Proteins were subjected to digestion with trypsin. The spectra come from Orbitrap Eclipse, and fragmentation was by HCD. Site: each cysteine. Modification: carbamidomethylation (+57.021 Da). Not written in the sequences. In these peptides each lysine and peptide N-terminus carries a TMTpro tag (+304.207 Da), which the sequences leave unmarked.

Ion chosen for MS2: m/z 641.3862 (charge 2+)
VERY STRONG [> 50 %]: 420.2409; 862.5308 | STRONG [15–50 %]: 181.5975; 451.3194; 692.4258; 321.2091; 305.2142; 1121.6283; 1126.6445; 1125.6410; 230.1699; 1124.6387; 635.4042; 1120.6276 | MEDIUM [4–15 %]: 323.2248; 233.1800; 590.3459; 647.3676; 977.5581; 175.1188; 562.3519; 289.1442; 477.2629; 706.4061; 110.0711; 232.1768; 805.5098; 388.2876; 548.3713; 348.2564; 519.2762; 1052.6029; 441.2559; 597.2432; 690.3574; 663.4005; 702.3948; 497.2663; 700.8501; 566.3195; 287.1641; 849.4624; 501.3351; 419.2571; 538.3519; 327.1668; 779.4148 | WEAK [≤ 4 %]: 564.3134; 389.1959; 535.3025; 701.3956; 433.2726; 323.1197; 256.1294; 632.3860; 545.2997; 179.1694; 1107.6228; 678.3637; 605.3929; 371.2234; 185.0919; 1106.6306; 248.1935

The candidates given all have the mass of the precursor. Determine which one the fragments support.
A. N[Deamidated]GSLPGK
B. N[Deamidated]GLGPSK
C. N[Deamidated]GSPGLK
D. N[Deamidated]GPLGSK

Answer: B
For the b and y ions, the match counts are 6 for A, 10 for B, 5 for C and 6 for D.

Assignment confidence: 0.99
Ions assigned: 305.2142 tag ion | 420.2409 b1 | 451.3194 y1 | 477.2629 b2 | 538.3519 y2 | 562.3519 a3 | 590.3459 b3 | 632.3860 precursor-18^2 | 635.4042 y3 | 647.3676 b4 | 692.4258 y4 | 805.5098 y5 | 862.5308 y6